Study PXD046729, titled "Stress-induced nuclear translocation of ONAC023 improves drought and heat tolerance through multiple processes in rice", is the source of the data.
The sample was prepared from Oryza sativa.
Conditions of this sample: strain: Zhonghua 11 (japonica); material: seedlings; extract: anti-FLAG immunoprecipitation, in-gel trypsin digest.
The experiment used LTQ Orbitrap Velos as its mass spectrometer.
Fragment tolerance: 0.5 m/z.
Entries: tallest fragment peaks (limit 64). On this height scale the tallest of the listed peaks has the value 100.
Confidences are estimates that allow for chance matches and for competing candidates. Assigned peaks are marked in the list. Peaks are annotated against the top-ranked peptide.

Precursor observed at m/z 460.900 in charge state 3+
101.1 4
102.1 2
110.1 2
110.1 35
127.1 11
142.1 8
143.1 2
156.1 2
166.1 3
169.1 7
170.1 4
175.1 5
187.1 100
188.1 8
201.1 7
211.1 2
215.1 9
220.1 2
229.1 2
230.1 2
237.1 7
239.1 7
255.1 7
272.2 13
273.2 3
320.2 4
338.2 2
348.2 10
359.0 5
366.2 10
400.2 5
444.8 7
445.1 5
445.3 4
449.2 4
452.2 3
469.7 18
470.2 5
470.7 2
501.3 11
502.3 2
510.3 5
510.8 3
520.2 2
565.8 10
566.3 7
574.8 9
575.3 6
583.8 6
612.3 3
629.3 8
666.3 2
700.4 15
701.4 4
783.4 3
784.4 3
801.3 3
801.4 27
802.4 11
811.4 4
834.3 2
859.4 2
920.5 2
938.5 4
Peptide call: unknown